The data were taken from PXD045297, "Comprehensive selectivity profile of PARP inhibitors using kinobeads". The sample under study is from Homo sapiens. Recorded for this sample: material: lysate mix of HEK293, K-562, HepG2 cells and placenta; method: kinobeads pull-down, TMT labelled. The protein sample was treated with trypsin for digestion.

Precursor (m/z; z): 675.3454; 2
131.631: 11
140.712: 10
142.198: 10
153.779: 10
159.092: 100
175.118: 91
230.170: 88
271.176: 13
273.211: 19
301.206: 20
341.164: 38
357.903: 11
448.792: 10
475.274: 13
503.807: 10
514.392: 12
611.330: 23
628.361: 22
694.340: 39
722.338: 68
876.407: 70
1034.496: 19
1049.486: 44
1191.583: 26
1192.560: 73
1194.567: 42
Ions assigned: 175.118 y1 +R, 628.361 y5, 1049.486 y9, 301.206 b1 +[TMT6plex]-A, 475.274 b3 +SS, 722.338 b5 +SC[Carbamidomethyl], 876.407 b7 +PG, 271.176 y2-NH3, 611.330 y5-NH3, 273.211 a1, 694.340 a5, 341.164 internal PGW, 159.092 imm W, 230.170 cleaved tag
Best match: [TMT6plex]-ASSSC[Carbamidomethyl]PGWLR
Chance of being right: 99%
Chemical formula: C55[13C]4H93N16[15N]O17S; Monoisotopic mass: 1348.6761 Da; Error: +0.1 ppm; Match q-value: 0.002; Protein: Serine/threonine-protein kinase Nek9 (NEK9, Q8TD19); Protein positions: 804-813; Taxon: Homo sapiens; Specificity: one end was not made by the enzyme; Order not fixed by the main ion series: S4-C5, P6-G7, W8-L9